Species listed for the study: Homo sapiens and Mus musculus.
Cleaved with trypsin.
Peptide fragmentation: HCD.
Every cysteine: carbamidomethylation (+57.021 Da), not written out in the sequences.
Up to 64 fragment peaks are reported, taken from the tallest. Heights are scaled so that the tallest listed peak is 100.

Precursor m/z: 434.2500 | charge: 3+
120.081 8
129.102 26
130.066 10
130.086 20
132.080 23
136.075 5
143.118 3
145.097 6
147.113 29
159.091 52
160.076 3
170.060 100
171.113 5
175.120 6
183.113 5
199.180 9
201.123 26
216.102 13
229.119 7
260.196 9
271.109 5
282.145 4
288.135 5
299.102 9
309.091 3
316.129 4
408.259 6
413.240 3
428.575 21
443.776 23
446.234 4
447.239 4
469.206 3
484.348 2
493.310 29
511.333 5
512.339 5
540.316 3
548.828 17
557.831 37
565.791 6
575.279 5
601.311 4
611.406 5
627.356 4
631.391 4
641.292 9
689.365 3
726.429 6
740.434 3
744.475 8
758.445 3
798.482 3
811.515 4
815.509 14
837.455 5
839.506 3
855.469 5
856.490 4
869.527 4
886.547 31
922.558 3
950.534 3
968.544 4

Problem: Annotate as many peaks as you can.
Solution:
m/z 129.102: y(1)-H2O
m/z 130.086: y(1)-NH3
m/z 143.118: int VA-CO
m/z 147.113: y(1)
m/z 159.091: imm. W
m/z 171.113: int VA
m/z 201.123: int EV-CO
m/z 229.119: int EV
m/z 260.196: y(2)
m/z 288.135: a(2)
m/z 316.129: b(2)
m/z 408.259: y(7)++
m/z 428.575: precursor-NH3+++
m/z 443.776: y(8)++
m/z 493.310: y(9)++
m/z 548.828: y(10)-H2O++
m/z 557.831: y(10)++
m/z 631.391: y(5)
m/z 744.475: y(6)
m/z 798.482: y(7)-NH3
m/z 815.509: y(7)
m/z 869.527: y(8)-NH3
m/z 886.547: y(8)

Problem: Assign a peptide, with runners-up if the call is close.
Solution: WEVAALRSQLK (99%)